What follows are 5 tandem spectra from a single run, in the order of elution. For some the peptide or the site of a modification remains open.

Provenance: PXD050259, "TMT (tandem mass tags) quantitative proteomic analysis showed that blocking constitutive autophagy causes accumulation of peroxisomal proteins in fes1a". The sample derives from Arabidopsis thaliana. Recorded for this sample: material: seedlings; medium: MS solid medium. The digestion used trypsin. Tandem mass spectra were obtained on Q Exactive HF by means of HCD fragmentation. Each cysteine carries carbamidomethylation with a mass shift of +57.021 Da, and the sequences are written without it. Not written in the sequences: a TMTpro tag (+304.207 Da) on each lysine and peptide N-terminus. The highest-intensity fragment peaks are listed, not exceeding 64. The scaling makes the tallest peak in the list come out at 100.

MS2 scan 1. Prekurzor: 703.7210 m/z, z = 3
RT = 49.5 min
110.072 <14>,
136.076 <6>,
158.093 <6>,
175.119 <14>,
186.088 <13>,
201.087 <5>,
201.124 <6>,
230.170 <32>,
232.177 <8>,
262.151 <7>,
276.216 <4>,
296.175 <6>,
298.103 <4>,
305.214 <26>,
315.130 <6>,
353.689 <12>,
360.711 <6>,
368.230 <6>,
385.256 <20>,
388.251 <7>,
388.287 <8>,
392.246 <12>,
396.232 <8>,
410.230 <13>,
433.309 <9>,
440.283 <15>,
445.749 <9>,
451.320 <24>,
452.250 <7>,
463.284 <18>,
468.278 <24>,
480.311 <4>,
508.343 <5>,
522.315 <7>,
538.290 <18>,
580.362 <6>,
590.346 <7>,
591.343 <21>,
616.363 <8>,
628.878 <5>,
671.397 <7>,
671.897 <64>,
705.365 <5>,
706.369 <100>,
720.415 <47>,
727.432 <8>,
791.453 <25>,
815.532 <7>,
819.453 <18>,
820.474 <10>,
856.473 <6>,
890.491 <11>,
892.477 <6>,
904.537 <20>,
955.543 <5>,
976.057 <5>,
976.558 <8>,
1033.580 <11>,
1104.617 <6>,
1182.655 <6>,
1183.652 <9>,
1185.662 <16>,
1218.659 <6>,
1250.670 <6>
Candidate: SAQDIANAELAPTHPIR via the M+1 peak
Confidence: almost certain
Intensity explained: 50%
Bond coverage: 14 of 16
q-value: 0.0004
Stretches of unproven order: P12-T13, P15-I16
Ion assignments:
110.072 <14> <immonium H>,
136.076 <6> <?>,
158.093 <6> <y(1)-NH3>,
175.119 <14> <y(1)>,
186.088 <13> <AN internal>,
201.087 <5> <AE internal>,
201.124 <6> <?>,
230.170 <32> <?>,
232.177 <8> <?>,
262.151 <7> <?>,
276.216 <4> <?>,
296.175 <6> <?>,
298.103 <4> <?>,
305.214 <26> <tag ion>,
315.130 <6> <AQD internal>,
353.689 <12> <?>,
360.711 <6> <y(6)++>,
368.230 <6> <y(3)-NH3>,
385.256 <20> <y(3)>,
388.251 <7> <?>,
388.287 <8> <?>,
392.246 <12> <b(1)>,
396.232 <8> <y(7)++>,
410.230 <13> <?>,
433.309 <9> <?>,
440.283 <15> <?>,
445.749 <9> <?>,
451.320 <24> <?>,
452.250 <7> <?>,
463.284 <18> <b(2)>,
468.278 <24> <?>,
480.311 <4> <?>,
508.343 <5> <?>,
522.315 <7> <y(4)>,
538.290 <18> <?>,
580.362 <6> <?>,
590.346 <7> <?>,
591.343 <21> <b(3)>,
616.363 <8> <?>,
628.878 <5> <?>,
671.397 <7> <?>,
671.897 <64> <?>,
705.365 <5> <?>,
706.369 <100> <b(4)>,
720.415 <47> <y(6)>,
727.432 <8> <?>,
791.453 <25> <y(7)>,
815.532 <7> <?>,
819.453 <18> <b(5)>,
820.474 <10> <?>,
856.473 <6> <?>,
890.491 <11> <b(6)>,
892.477 <6> <?>,
904.537 <20> <y(8)>,
955.543 <5> <?>,
976.057 <5> <?>,
976.558 <8> <?>,
1033.580 <11> <y(9)>,
1104.617 <6> <y(10)>,
1182.655 <6> <?>,
1183.652 <9> <?>,
1185.662 <16> <?>,
1218.659 <6> <y(11)>,
1250.670 <6> <?>

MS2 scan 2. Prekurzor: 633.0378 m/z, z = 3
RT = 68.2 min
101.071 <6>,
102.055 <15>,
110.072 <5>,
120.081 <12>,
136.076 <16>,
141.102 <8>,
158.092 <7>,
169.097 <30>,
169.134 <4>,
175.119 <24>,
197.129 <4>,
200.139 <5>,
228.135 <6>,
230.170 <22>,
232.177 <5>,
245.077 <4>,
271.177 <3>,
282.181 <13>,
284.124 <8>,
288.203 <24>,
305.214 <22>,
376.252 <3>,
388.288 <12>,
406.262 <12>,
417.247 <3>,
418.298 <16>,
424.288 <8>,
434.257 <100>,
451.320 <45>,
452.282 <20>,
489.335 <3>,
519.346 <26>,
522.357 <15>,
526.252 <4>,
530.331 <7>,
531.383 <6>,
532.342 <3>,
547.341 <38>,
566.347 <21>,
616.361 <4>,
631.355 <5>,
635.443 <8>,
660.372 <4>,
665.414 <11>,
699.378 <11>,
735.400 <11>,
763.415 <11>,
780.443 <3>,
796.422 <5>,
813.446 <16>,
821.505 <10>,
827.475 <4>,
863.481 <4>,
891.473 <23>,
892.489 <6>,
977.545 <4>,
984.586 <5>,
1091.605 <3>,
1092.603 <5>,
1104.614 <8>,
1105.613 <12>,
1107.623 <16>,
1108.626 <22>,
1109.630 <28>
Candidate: LTDEQINLVDK via the M+1 peak
Confidence: almost certain
Intensity explained: 25%
Bond coverage: 7 of 10
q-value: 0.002
Stretches of unproven order: D3-E4, I6-L8
Ion assignments:
101.071 <6> <immonium Q>,
102.055 <15> <immonium E>,
110.072 <5> <?>,
120.081 <12> <?>,
136.076 <16> <?>,
141.102 <8> <?>,
158.092 <7> <?>,
169.097 <30> <?>,
169.134 <4> <?>,
175.119 <24> <?>,
197.129 <4> <?>,
200.139 <5> <?>,
228.135 <6> <?>,
230.170 <22> <?>,
232.177 <5> <?>,
245.077 <4> <?>,
271.177 <3> <?>,
282.181 <13> <?>,
284.124 <8> <?>,
288.203 <24> <?>,
305.214 <22> <tag ion>,
376.252 <3> <?>,
388.288 <12> <?>,
406.262 <12> <?>,
417.247 <3> <?>,
418.298 <16> <b(1)>,
424.288 <8> <?>,
434.257 <100> <?>,
451.320 <45> <y(1)>,
452.282 <20> <?>,
489.335 <3> <?>,
519.346 <26> <b(2)>,
522.357 <15> <?>,
526.252 <4> <?>,
530.331 <7> <?>,
531.383 <6> <?>,
532.342 <3> <?>,
547.341 <38> <?>,
566.347 <21> <y(2)>,
616.361 <4> <b(3)-H2O>,
631.355 <5> <?>,
635.443 <8> <?>,
660.372 <4> <?>,
665.414 <11> <y(3)>,
699.378 <11> <?>,
735.400 <11> <?>,
763.415 <11> <b(4)>,
780.443 <3> <?>,
796.422 <5> <?>,
813.446 <16> <?>,
821.505 <10> <?>,
827.475 <4> <?>,
863.481 <4> <a(5)>,
891.473 <23> <b(5)>,
892.489 <6> <?>,
977.545 <4> <?>,
984.586 <5> <?>,
1091.605 <3> <?>,
1092.603 <5> <?>,
1104.614 <8> <?>,
1105.613 <12> <?>,
1107.623 <16> <?>,
1108.626 <22> <?>,
1109.630 <28> <?>

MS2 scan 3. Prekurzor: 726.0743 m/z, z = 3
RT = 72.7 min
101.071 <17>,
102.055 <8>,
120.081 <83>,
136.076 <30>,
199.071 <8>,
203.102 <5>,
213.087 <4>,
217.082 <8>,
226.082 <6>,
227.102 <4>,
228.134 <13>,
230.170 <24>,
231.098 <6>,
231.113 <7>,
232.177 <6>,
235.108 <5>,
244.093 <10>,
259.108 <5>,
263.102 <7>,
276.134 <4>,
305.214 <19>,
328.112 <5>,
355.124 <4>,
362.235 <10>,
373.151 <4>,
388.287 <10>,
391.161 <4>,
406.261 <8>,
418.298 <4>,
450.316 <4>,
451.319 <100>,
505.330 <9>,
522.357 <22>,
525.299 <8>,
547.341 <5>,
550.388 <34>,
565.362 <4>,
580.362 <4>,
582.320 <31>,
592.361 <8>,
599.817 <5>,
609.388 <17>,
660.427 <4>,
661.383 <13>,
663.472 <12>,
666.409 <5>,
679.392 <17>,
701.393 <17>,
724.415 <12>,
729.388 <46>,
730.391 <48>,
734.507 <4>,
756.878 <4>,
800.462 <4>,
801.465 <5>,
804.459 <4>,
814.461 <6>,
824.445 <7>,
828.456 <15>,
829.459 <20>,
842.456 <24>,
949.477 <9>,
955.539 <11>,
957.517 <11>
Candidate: TVSSYLNEENALVK via the M+1 peak
Confidence: highly likely
Other possibilities: TVSSYLNEEN(deam)ALVK (less likely)
Intensity explained: 35%
Bond coverage: 10 of 13
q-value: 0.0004
Stretches of unproven order: N7-N10
Ion assignments under the best match:
101.071 <17> <?>,
102.055 <8> <immonium E>,
120.081 <83> <?>,
136.076 <30> <immonium Y>,
199.071 <8> <?>,
203.102 <5> <?>,
213.087 <4> <?>,
217.082 <8> <?>,
226.082 <6> <?>,
227.102 <4> <?>,
228.134 <13> <?>,
230.170 <24> <?>,
231.098 <6> <?>,
231.113 <7> <?>,
232.177 <6> <?>,
235.108 <5> <?>,
244.093 <10> <?>,
259.108 <5> <?>,
263.102 <7> <?>,
276.134 <4> <?>,
305.214 <19> <tag ion>,
328.112 <5> <?>,
355.124 <4> <?>,
362.235 <10> <?>,
373.151 <4> <?>,
388.287 <10> <?>,
391.161 <4> <?>,
406.261 <8> <b(1)>,
418.298 <4> <?>,
450.316 <4> <?>,
451.319 <100> <y(1)>,
505.330 <9> <b(2)>,
522.357 <22> <?>,
525.299 <8> <?>,
547.341 <5> <?>,
550.388 <34> <y(2)>,
565.362 <4> <?>,
580.362 <4> <?>,
582.320 <31> <?>,
592.361 <8> <b(3)>,
599.817 <5> <?>,
609.388 <17> <?>,
660.427 <4> <?>,
661.383 <13> <b(4)-H2O>,
663.472 <12> <y(3)>,
666.409 <5> <?>,
679.392 <17> <b(4)>,
701.393 <17> <?>,
724.415 <12> <?>,
729.388 <46> <?>,
730.391 <48> <?>,
734.507 <4> <y(4)>,
756.878 <4> <?>,
800.462 <4> <?>,
801.465 <5> <?>,
804.459 <4> <?>,
814.461 <6> <a(5)>,
824.445 <7> <b(5)-H2O>,
828.456 <15> <?>,
829.459 <20> <?>,
842.456 <24> <b(5)>,
949.477 <9> <?>,
955.539 <11> <b(6)>,
957.517 <11> <?>

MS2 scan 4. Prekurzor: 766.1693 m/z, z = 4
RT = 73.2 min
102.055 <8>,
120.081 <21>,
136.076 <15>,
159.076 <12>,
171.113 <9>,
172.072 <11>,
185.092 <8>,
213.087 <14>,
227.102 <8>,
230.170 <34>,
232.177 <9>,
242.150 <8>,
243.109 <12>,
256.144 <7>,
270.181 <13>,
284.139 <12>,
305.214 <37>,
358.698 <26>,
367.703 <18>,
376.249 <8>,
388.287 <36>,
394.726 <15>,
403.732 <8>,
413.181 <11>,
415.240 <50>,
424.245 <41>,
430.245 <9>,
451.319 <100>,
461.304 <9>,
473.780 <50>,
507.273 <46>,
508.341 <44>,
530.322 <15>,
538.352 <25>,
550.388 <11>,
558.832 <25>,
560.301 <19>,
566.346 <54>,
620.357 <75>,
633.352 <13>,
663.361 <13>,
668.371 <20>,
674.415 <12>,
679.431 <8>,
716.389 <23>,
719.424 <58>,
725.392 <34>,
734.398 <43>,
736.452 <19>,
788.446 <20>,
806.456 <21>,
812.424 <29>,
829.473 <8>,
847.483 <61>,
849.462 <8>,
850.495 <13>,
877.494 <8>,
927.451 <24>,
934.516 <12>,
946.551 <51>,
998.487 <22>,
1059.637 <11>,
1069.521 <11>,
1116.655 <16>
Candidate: SDLVSAGNAESVKDDLNGLDK via the M+2 peak
Confidence: about even
Other possibilities: SDLVSAGN(deam)AESVKDDLNGLDK via the M+1 peak (less likely); SDLVSAGNAESVKDDLN(deam)GLDK via the M+1 peak (less likely)
Ion assignments under the best match:
102.055 <8> <immonium E>,
120.081 <21> <?>,
136.076 <15> <?>,
159.076 <12> <?>,
171.113 <9> <?>,
172.072 <11> <?>,
185.092 <8> <?>,
213.087 <14> <?>,
227.102 <8> <?>,
230.170 <34> <?>,
232.177 <9> <?>,
242.150 <8> <?>,
243.109 <12> <AGN internal>,
256.144 <7> <?>,
270.181 <13> <?>,
284.139 <12> <?>,
305.214 <37> <tag ion>,
358.698 <26> <?>,
367.703 <18> <?>,
376.249 <8> <?>,
388.287 <36> <?>,
394.726 <15> <?>,
403.732 <8> <?>,
413.181 <11> <?>,
415.240 <50> <?>,
424.245 <41> <?>,
430.245 <9> <?>,
451.319 <100> <y(1)>,
461.304 <9> <?>,
473.780 <50> <y(6)-NH3++>,
507.273 <46> <b(2)>,
508.341 <44> <?>,
530.322 <15> <?>,
538.352 <25> <?>,
550.388 <11> <?>,
558.832 <25> <?>,
560.301 <19> <?>,
566.346 <54> <y(2)>,
620.357 <75> <b(3)>,
633.352 <13> <?>,
663.361 <13> <KDD internal>,
668.371 <20> <?>,
674.415 <12> <?>,
679.431 <8> <y(3)>,
716.389 <23> <?>,
719.424 <58> <b(4)>,
725.392 <34> <?>,
734.398 <43> <?>,
736.452 <19> <y(4)>,
788.446 <20> <b(5)-H2O>,
806.456 <21> <b(5)>,
812.424 <29> <?>,
829.473 <8> <?>,
847.483 <61> <?>,
849.462 <8> <?>,
850.495 <13> <y(5)>,
877.494 <8> <b(6)>,
927.451 <24> <?>,
934.516 <12> <b(7)>,
946.551 <51> <y(6)-NH3>,
998.487 <22> <?>,
1059.637 <11> <?>,
1069.521 <11> <?>,
1116.655 <16> <?>

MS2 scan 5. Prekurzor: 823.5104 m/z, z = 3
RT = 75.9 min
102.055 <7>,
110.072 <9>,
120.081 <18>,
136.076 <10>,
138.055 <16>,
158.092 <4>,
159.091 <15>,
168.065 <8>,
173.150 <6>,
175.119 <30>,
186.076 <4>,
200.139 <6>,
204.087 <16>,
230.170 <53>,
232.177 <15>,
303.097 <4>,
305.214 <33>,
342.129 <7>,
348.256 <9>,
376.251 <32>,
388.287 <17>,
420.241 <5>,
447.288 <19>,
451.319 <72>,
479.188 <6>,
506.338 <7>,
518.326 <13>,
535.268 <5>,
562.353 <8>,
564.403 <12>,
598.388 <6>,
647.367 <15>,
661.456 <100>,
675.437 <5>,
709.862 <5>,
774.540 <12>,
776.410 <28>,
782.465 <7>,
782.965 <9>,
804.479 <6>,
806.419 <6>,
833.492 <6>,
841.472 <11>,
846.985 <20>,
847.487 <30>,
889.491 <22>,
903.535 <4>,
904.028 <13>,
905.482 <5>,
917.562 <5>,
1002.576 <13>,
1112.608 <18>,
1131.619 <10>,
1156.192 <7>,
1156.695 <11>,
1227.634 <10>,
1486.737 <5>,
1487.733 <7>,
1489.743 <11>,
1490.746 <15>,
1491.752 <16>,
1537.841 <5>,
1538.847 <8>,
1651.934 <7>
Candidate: AAAEELLEKEIPLK via the M+2 peak
Confidence: almost certain
Intensity explained: 54%
Bond coverage: 13 of 13
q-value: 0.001
Stretches of unproven order: none
Ion assignments:
102.055 <7> <immonium E>,
110.072 <9> <?>,
120.081 <18> <?>,
136.076 <10> <?>,
138.055 <16> <?>,
158.092 <4> <?>,
159.091 <15> <?>,
168.065 <8> <?>,
173.150 <6> <?>,
175.119 <30> <?>,
186.076 <4> <?>,
200.139 <6> <?>,
204.087 <16> <?>,
230.170 <53> <?>,
232.177 <15> <?>,
303.097 <4> <?>,
305.214 <33> <tag ion>,
342.129 <7> <?>,
348.256 <9> <a(1)>,
376.251 <32> <b(1)>,
388.287 <17> <?>,
420.241 <5> <?>,
447.288 <19> <b(2)>,
451.319 <72> <y(1)>,
479.188 <6> <?>,
506.338 <7> <?>,
518.326 <13> <b(3)>,
535.268 <5> <?>,
562.353 <8> <EK internal>,
564.403 <12> <y(2)>,
598.388 <6> <?>,
647.367 <15> <b(4)>,
661.456 <100> <y(3)>,
675.437 <5> <LEK internal>,
709.862 <5> <?>,
774.540 <12> <y(4)>,
776.410 <28> <b(5)>,
782.465 <7> <b(9)++>,
782.965 <9> <b(9)++ 13C>,
804.479 <6> <LEKE internal>,
806.419 <6> <?>,
833.492 <6> <?>,
841.472 <11> <?>,
846.985 <20> <b(10)++>,
847.487 <30> <b(10)++ 13C>,
889.491 <22> <b(6)>,
903.535 <4> <b(11)++>,
904.028 <13> <b(11)++ 13C>,
905.482 <5> <?>,
917.562 <5> <?>,
1002.576 <13> <b(7)>,
1112.608 <18> <?>,
1131.619 <10> <b(8)>,
1156.192 <7> <?>,
1156.695 <11> <?>,
1227.634 <10> <?>,
1486.737 <5> <?>,
1487.733 <7> <?>,
1489.743 <11> <?>,
1490.746 <15> <?>,
1491.752 <16> <?>,
1537.841 <5> <?>,
1538.847 <8> <?>,
1651.934 <7> <?>